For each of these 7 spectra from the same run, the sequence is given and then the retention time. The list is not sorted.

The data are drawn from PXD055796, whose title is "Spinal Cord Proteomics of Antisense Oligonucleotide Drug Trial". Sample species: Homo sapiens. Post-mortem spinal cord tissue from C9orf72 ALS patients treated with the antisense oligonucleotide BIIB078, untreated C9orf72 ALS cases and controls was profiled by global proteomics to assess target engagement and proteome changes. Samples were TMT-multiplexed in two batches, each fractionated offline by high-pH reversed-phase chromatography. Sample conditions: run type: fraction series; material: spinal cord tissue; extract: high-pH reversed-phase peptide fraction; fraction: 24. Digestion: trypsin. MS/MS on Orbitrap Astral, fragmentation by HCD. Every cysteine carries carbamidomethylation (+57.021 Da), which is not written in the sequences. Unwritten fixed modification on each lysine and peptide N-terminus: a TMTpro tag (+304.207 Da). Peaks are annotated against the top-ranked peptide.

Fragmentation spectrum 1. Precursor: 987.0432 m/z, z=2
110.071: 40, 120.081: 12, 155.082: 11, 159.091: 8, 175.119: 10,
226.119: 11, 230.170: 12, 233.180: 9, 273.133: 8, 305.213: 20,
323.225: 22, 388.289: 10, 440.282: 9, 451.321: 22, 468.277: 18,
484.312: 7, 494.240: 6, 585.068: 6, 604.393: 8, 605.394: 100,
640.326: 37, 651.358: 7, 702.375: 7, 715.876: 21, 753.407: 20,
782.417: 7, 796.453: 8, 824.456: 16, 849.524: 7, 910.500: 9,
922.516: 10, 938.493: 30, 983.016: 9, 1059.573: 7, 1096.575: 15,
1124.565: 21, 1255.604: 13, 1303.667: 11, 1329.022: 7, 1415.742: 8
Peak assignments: 451.321 y1 +K, 605.394 y3 +PG, 849.524 y5 +MI, 468.277 b1 +Y, 640.326 b3 +GD, 753.407 b4 +L, 824.456 b5 +A, 938.493 b6 +N, 1124.565 b7 +W, 1255.604 b8 +M, 440.282 a1, 796.453 a5, 910.500 a6, 1096.575 a7, 155.082 int PG, 159.091 W immonium, 305.213 intact tag
Proposed peptide: YGDLANWMIPGK
Est. probability: 99%
Recorded at 13.0 min

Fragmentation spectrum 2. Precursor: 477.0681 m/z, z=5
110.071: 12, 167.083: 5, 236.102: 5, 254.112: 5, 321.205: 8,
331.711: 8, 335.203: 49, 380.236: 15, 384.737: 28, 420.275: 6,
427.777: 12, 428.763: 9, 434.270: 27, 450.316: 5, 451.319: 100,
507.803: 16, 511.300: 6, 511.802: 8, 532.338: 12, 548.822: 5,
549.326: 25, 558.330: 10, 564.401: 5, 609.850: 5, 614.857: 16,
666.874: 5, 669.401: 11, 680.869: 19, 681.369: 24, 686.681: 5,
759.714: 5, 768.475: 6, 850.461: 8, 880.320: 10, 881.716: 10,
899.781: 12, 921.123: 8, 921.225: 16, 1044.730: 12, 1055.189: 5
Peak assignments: 451.319 y1 +K, 564.401 y2 +L, 511.300 y7^2, 532.338 b2 +NL, 669.401 b3 +H, 335.203 b3^2, 768.475 b4 +V, 384.737 b4^2, 434.270 b5^2 +V, 507.803 b6^2 +F, 558.330 b7^2 +T, 680.869 b9^2 +MN, 549.326 b7-H2O^2, 110.071 H immonium, 681.369 b9^2 13C
Proposed peptide: NLHVVFTMNPSSEGLK
Est. probability: 99%
Recorded at 9.4 min

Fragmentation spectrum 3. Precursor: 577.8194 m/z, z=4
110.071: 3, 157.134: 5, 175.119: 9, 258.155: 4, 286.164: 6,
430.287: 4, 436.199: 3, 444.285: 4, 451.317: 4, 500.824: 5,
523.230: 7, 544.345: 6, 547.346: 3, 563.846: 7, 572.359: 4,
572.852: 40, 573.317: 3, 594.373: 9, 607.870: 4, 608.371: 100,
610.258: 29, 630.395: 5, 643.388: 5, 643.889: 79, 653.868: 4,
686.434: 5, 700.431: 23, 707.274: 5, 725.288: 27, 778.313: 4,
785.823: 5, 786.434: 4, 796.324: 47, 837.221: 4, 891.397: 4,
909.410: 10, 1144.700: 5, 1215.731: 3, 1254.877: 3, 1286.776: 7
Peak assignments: 175.119 y1 +R, 436.199 y3 +CT, 523.230 y4 +S, 610.258 y5 +S, 725.288 y6 +D, 796.324 y7 +A, 909.410 y8 +L, 444.285 b5^2, 500.824 b6^2 +I, 544.345 b7^2 +S, 1144.700 b8 +G, 572.852 b8^2, 1215.731 b9 +A, 608.371 b9^2, 1286.776 b10 +A, 643.889 b10^2, 700.431 b11^2 +L, 258.155 y2-H2O, 707.274 y6-H2O, 778.313 y7-H2O, 891.397 y8-H2O, 563.846 b8-H2O^2, 573.317 parent-H2O^4
Proposed peptide: RLEAIISGAALLADSSCTR
Est. probability: 99%
Recorded at 11.8 min

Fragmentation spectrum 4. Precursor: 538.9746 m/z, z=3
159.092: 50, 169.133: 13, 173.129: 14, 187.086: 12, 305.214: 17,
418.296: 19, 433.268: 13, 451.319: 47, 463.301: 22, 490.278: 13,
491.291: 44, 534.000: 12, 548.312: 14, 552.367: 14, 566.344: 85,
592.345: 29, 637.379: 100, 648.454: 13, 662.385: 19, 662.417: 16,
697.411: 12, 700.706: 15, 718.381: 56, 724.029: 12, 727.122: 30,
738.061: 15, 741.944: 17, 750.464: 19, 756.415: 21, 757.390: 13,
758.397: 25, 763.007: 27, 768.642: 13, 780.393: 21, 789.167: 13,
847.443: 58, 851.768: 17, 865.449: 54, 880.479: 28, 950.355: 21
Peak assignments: 451.319 y1 +K, 566.344 y2 +D, 637.379 y3 +A, 750.464 y4 +I, 491.291 b1 +W, 865.449 b4 +TWS, 847.443 b4-H2O, 463.301 a1, 159.092 W immonium, 305.214 intact tag
Proposed peptide: WTWSIADK
Est. probability: 99%
Recorded at 10.4 min

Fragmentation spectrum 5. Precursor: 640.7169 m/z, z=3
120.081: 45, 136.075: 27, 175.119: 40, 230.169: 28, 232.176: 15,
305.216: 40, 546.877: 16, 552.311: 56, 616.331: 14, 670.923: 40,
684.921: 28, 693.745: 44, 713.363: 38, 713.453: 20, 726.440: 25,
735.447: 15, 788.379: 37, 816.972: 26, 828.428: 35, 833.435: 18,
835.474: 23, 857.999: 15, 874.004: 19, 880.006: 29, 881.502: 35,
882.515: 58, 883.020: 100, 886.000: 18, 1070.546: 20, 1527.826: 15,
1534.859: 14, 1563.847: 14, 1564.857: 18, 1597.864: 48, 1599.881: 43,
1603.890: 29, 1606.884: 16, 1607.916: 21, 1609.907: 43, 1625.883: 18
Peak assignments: 175.119 y1 +R, 552.311 y4 +TYL, 828.428 y6 +FE, 1070.546 y8 +LE, 546.877 b4^2, 684.921 b6^2 +FE, 735.447 b7^2 +T, 816.972 b8^2 +Y, 726.440 b7-H2O^2, 120.081 F immonium, 136.075 Y immonium, 305.216 intact tag
Proposed peptide: IKLEFETYLR
Est. probability: 98%
Recorded at 10.7 min

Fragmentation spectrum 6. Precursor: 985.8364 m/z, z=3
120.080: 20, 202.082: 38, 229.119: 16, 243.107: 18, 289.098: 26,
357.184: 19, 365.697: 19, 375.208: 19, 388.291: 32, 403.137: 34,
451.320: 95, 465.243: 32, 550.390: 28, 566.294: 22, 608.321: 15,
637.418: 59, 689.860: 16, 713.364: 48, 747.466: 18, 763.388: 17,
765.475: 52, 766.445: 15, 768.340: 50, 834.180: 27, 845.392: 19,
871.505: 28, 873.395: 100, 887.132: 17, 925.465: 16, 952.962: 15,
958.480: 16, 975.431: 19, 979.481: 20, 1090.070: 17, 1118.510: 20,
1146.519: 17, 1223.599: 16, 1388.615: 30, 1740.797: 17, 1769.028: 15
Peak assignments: 451.320 y1 +K, 550.390 y2 +V, 637.418 y3 +S, 765.475 y4 +Q, 465.243 b1 +C, 566.294 b2 +T, 713.364 b3 +F, 873.395 b4 +C, 1146.519 b6 +IC, 1388.615 b8 +QN, 747.466 y4-H2O, 1118.510 a6, 202.082 int NS, 229.119 int DL, 243.107 int QN, 289.098 int CQ, 403.137 int CQN, 120.080 F immonium
Proposed peptide: CTFCICQNFLNSDLLQSVK
Est. probability: 99%
Recorded at 14.5 min

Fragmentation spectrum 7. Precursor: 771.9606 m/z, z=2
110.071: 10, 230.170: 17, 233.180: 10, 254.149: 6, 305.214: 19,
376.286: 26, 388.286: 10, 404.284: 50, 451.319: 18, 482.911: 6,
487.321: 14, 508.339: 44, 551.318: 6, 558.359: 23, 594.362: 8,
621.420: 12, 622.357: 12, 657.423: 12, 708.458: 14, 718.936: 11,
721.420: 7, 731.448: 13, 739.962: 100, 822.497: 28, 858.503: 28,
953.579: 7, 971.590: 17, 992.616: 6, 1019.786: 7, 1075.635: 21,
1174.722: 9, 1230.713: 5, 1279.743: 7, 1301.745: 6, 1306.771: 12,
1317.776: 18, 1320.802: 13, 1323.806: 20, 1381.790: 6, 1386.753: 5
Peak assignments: 451.319 y1 +K, 508.339 y2 +G, 621.420 y3 +I, 708.458 y4 +S, 822.497 y5 +N, 992.616 y7 +AV, 404.284 b1 +V, 551.318 b2 +M(ox), 622.357 b3 +A, 721.420 b4 +V, 1075.635 y8-CH4SO, 487.321 b2-CH4SO, 558.359 b3-CH4SO, 657.423 b4-CH4SO, 858.503 b6-CH4SO, 376.286 a1, 594.362 a3, 739.962 parent-CH4SO^2, 305.214 intact tag
Proposed peptide: VM(ox)AVNSIGK
Est. probability: 99%
Recorded at 4.6 min